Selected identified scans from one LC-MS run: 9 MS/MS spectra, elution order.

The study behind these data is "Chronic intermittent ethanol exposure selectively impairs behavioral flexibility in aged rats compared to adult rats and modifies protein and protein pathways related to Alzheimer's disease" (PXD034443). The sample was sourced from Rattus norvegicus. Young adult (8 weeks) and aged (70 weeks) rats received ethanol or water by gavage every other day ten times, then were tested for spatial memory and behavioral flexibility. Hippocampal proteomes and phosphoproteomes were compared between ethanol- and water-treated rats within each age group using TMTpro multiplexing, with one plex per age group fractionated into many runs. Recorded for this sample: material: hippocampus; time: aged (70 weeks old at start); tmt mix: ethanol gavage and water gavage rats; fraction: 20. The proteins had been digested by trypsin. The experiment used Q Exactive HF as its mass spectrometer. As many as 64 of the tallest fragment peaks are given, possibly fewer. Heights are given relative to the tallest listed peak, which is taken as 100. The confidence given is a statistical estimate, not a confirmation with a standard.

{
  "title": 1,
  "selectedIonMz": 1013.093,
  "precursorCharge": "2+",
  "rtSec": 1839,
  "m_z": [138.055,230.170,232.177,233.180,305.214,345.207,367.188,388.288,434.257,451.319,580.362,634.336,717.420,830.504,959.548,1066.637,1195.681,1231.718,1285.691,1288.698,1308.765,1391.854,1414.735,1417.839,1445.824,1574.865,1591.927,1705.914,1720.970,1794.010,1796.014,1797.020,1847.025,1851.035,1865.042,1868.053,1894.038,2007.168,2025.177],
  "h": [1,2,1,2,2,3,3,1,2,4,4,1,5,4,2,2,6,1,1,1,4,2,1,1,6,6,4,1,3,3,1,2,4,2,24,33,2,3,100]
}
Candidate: [TMTpro]-EAEK[TMTpro]ELHEK[TMTpro]
Confidence: 0.99
Other possibilities: -
Peak labels: 305.214 [intact tag], 434.257 [b1], 451.319 [y1], 580.362 [y2], 634.336 [b3], 717.420 [y3], 830.504 [y4], 959.548 [y5], 1066.637 [b4], 1195.681 [b5], 1308.765 [b6], 1391.854 [y6], 1445.824 [b7], 1574.865 [b8], 1591.927 [y8], 2025.177 [prec]

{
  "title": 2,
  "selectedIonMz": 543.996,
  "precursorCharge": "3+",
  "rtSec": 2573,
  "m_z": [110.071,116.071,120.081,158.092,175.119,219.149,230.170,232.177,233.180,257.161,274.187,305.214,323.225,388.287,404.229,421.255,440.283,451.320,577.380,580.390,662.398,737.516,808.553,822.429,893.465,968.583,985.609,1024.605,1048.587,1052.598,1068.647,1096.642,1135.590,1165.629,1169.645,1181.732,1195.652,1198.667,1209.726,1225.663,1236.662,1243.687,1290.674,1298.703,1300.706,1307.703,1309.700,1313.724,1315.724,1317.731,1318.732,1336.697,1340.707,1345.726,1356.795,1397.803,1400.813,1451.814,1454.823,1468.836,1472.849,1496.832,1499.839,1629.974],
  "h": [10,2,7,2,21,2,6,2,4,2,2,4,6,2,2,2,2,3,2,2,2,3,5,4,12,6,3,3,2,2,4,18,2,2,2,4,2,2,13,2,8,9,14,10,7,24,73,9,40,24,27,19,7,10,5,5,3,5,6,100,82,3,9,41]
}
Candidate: [TMTpro]-K[TMTpro]AC[Carbamidomethyl]QIFVR
Confidence: 0.90
Other possibilities: -
Peak labels: 120.081 [Imm-F], 158.092 [y1-NH3], 175.119 [y1], 257.161 [y2-NH3], 274.187 [y2], 305.214 [intact tag], 404.229 [y3-NH3], 421.255 [y3], 662.398 [y5], 737.516 [b1], 808.553 [b2], 822.429 [y6], 893.465 [y7], 968.583 [b3], 1068.647 [a4], 1096.642 [b4], 1181.732 [a5], 1209.726 [b5], 1356.795 [b6], 1629.974 [prec]

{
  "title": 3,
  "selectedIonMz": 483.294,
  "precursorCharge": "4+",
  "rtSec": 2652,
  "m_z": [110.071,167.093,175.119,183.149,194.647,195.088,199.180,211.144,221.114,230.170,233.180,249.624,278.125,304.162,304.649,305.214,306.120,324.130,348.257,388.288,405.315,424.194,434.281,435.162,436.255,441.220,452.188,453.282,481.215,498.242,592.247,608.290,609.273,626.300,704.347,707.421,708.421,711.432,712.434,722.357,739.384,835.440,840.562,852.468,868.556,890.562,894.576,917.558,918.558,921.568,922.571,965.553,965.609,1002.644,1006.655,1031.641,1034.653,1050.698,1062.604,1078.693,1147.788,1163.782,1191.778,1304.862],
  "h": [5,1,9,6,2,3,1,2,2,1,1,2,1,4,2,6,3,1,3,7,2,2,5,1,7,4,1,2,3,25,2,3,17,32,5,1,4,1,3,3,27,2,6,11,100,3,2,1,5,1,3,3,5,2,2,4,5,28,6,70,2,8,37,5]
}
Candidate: [TMTpro]-MK[TMTpro]PILLQGHER
Confidence: 0.99
Other possibilities: -
Peak labels: 110.071 [Imm-H], 167.093 [int GH-CO], 175.119 [y1], 183.149 [int PI-CO], 195.088 [int GH], 211.144 [int PI], 221.114 [y3(2+)], 249.624 [y4(2+)], 304.162 [y2], 304.649 [y5-H2O(2+)], 305.214 [intact tag], 306.120 [int GHE-H2O], 324.130 [int GHE], 424.194 [y3-NH3], 436.255 [b1], 441.220 [y3], 452.188 [int QGHE], 481.215 [y4-NH3], 498.242 [y4], 608.290 [y5-H2O], 609.273 [y5-NH3], 626.300 [y5], 722.357 [y6-NH3], 739.384 [y6], 835.440 [y7-NH3], 840.562 [a2], 852.468 [y7], 868.556 [b2], 965.553 [y8], 965.609 [b3], 1050.698 [a4], 1062.604 [y9], 1078.693 [b4], 1163.782 [a5], 1191.778 [b5], 1304.862 [b6]

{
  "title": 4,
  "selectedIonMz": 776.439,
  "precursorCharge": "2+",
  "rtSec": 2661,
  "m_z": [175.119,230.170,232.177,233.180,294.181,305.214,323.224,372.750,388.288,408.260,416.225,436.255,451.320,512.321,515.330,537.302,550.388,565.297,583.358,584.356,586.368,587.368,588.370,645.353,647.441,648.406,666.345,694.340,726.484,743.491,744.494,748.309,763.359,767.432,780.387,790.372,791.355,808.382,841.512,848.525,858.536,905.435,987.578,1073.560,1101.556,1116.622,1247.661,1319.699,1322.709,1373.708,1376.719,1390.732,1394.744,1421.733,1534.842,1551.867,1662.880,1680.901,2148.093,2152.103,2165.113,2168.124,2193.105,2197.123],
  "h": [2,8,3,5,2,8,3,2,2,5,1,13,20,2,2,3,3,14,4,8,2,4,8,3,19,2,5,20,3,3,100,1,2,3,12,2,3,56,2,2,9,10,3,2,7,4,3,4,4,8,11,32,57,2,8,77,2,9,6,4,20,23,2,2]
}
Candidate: [TMTpro]-MEENPPVK[TMTpro]
Confidence: 0.99
Other possibilities: -
Peak labels: 294.181 [int PPV], 305.214 [intact tag], 372.750 [y4(2+)], 408.260 [a1], 436.255 [b1], 451.320 [y1], 537.302 [a2], 550.388 [y2], 565.297 [b2], 647.441 [y3], 666.345 [a3], 694.340 [b3], 726.484 [y4-H2O], 744.494 [y4], 767.432 [prec-H2O(2+)], 780.387 [a4], 790.372 [b4-H2O], 791.355 [b4-NH3], 808.382 [b4], 841.512 [y5-NH3], 858.536 [y5], 905.435 [b5], 987.578 [y6], 1073.560 [a7], 1101.556 [b7], 1116.622 [y7], 1551.867 [prec]

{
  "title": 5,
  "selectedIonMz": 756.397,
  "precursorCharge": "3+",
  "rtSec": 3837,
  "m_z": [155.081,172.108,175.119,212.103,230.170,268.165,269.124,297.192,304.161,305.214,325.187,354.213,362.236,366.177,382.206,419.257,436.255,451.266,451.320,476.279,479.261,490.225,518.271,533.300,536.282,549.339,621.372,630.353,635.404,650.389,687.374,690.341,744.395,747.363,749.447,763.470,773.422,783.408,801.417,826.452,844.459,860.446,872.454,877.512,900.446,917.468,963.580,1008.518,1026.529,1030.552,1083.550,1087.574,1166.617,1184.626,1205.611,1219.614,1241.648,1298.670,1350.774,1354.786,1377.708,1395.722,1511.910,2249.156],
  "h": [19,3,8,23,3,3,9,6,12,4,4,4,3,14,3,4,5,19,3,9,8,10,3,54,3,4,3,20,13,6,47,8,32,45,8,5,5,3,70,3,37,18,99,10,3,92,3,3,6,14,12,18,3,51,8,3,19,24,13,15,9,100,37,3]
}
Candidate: [TMTpro]-GGGGPGGGAPGGPGLGLGSLGEER
Confidence: 0.99
Other possibilities: -
Peak labels: 155.081 [int GP], 175.119 [y1], 212.103 [int GGP], 268.165 [int PGL], 269.124 [int GGGP], 304.161 [y2], 305.214 [intact tag], 325.187 [int GPGL], 362.236 [b1], 366.177 [int PGGPG], 419.257 [b2], 476.279 [b3], 479.261 [int PGGPGL], 490.225 [y4], 533.300 [b4], 630.353 [b5], 687.374 [b6], 690.341 [y6], 744.395 [b7], 747.363 [y7], 773.422 [a8], 783.408 [b8-H2O], 801.417 [b8], 844.459 [a9], 860.446 [y8], 872.454 [b9], 900.446 [y9-NH3], 917.468 [y9], 1008.518 [b11-H2O], 1026.529 [b11], 1030.552 [y10], 1083.550 [b12], 1087.574 [y11], 1166.617 [y12-H2O], 1184.626 [y12], 1219.614 [b14-H2O], 1241.648 [y13], 1298.670 [y14], 1377.708 [y15-H2O], 1395.722 [y15]

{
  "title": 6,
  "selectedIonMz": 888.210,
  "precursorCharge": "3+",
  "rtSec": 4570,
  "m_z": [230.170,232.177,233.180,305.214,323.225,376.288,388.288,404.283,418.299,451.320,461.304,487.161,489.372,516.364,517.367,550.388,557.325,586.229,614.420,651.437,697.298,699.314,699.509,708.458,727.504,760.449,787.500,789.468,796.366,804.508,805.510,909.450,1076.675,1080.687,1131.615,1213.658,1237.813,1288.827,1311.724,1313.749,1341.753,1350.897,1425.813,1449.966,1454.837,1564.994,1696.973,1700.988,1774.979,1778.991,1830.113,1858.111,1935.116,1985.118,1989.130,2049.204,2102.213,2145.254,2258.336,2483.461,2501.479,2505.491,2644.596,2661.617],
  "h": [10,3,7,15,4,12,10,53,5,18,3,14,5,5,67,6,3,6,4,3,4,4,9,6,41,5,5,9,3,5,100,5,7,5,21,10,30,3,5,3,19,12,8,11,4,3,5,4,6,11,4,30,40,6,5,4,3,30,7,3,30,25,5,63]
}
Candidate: [TMTpro]-VIPLPC[Carbamidomethyl]NDVIK[TMTpro]PGTVK[TMTpro]
Confidence: 0.99
Other possibilities: -
Peak labels: 305.214 [intact tag], 376.288 [a1], 404.283 [b1], 451.320 [y1], 487.161 [int PC[Carbamidomethyl]ND], 489.372 [a2], 517.367 [b2], 550.388 [y2], 586.229 [int PC[Carbamidomethyl]NDV], 614.420 [b3], 651.437 [y3], 697.298 [int PLPC[Carbamidomethyl]ND], 699.314 [int PC[Carbamidomethyl]NDVI], 699.509 [a4], 708.458 [y4], 727.504 [b4], 787.500 [y5-H2O], 805.510 [y5], 1213.658 [b8], 1237.813 [y6], 1350.897 [y7], 1425.813 [b10], 1449.966 [y8], 1564.994 [y9], 1830.113 [a11], 1858.111 [b11], 2049.204 [y13]

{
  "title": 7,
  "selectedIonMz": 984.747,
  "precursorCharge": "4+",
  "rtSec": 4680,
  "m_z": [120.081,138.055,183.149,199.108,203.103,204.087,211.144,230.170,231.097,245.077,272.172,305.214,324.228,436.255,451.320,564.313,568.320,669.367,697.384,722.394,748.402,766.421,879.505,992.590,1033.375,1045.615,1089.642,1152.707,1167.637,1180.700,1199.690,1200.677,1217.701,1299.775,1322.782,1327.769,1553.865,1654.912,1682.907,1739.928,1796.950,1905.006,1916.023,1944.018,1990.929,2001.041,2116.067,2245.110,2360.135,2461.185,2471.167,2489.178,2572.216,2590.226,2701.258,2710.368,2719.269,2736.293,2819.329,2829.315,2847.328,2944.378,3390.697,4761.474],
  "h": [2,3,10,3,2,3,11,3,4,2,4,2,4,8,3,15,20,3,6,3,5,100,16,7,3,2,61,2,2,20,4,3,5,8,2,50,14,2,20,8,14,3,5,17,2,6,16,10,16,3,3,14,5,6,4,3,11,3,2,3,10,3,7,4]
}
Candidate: [TMTpro]-MQPSK[TMTpro]FPEEGGFGDEDETEQPLLPTPGAAPR
Confidence: 0.99
Other possibilities: -
Peak labels: 120.081 [Imm-F], 183.149 [int PL-CO], 199.108 [int PT], 203.103 [int ET-CO], 211.144 [int PL], 231.097 [int ET], 245.077 [int DE], 272.172 [y2], 305.214 [intact tag], 324.228 [int PLL], 436.255 [b1], 564.313 [b2], 568.320 [y6], 669.367 [y7], 748.402 [b4], 766.421 [y8], 879.505 [y9], 992.590 [y10], 1089.642 [y11], 1152.707 [a5], 1180.700 [b5], 1199.690 [y12-H2O], 1200.677 [y12-NH3], 1217.701 [y12], 1299.775 [a6], 1327.769 [b6], 1553.865 [b8], 1654.912 [a9], 1682.907 [b9], 1739.928 [b10], 1796.950 [b11], 1916.023 [a12], 1944.018 [b12], 2001.041 [b13], 2116.067 [b14], 2245.110 [b15], 2360.135 [b16], 2461.185 [a17], 2471.167 [b17-H2O], 2489.178 [b17], 2572.216 [b18-H2O], 2590.226 [b18], 2701.258 [b19-H2O], 2719.269 [b19], 2819.329 [a20], 2829.315 [b20-H2O], 2847.328 [b20], 2944.378 [b21]

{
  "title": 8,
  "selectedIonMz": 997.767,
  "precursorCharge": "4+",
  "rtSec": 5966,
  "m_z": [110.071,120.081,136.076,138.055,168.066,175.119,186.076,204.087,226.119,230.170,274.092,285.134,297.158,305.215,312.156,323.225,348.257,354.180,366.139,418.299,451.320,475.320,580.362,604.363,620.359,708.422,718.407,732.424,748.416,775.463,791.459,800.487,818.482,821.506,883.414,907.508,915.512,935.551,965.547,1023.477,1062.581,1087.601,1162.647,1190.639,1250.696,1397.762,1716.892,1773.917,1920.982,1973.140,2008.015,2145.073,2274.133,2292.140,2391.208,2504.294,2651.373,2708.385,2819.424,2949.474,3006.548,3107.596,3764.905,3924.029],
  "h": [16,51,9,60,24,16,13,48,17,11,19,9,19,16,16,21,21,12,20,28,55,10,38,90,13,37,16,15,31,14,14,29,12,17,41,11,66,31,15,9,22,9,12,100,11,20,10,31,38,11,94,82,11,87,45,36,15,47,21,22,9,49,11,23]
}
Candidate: [TMTpro]-GLEPVDFQPQAGFAAEGVESGTVFSDINLQEK[TMTpro]
Confidence: 0.90
Other possibilities: -
Peak labels: 120.081 [Imm-F], 297.158 [int PQA], 305.215 [intact tag], 312.156 [int PVD], 354.180 [int QPQ], 451.320 [y1], 475.320 [b2], 580.362 [y2], 604.363 [b3], 708.422 [y3], 800.487 [b5], 821.506 [y4], 915.512 [b6], 935.551 [y5], 1062.581 [b7], 1162.647 [a8], 1190.639 [b8], 1250.696 [y8], 1397.762 [y9]

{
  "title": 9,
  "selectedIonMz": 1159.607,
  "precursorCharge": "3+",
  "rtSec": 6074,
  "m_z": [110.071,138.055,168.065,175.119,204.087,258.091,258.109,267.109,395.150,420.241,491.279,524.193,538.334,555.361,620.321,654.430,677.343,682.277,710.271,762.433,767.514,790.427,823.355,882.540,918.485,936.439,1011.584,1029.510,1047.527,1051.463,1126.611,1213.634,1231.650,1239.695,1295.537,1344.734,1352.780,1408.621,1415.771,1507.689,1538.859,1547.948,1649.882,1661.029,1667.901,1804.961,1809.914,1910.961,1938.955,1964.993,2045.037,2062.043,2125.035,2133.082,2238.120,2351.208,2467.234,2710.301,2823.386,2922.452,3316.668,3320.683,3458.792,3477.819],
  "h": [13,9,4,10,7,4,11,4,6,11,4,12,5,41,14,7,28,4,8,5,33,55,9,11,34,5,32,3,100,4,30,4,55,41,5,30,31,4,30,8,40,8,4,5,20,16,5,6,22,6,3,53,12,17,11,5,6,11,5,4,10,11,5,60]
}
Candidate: [TMTpro]-DAEGLQELALAPC[Carbamidomethyl]HEWLLDEDLVPVLAR
Confidence: 0.99
Other possibilities: -
Peak labels: 110.071 [Imm-H], 175.119 [y1], 258.091 [int PC[Carbamidomethyl]], 258.109 [int QE], 267.109 [int HE], 395.150 [int PC[Carbamidomethyl]H], 420.241 [b1], 491.279 [b2], 524.193 [int PC[Carbamidomethyl]HE], 538.334 [y5-NH3], 555.361 [y5], 620.321 [b3], 654.430 [y6], 677.343 [b4], 710.271 [int PC[Carbamidomethyl]HEW], 762.433 [a5], 767.514 [y7], 790.427 [b5], 823.355 [int PC[Carbamidomethyl]HEWL], 882.540 [y8], 918.485 [b6], 1011.584 [y9], 1029.510 [b7-H2O], 1047.527 [b7], 1126.611 [y10], 1213.634 [b9-H2O], 1231.650 [b9], 1239.695 [y11], 1344.734 [b10], 1352.780 [y12], 1415.771 [b11], 1538.859 [y13], 1649.882 [y14-H2O], 1667.901 [y14], 1804.961 [y15], 1809.914 [b14], 1910.961 [a15], 1938.955 [b15], 1964.993 [y16], 2062.043 [y17], 2125.035 [b16], 2133.082 [y18], 2238.120 [b17], 2351.208 [b18], 2710.301 [b21], 2823.386 [b22], 2922.452 [b23]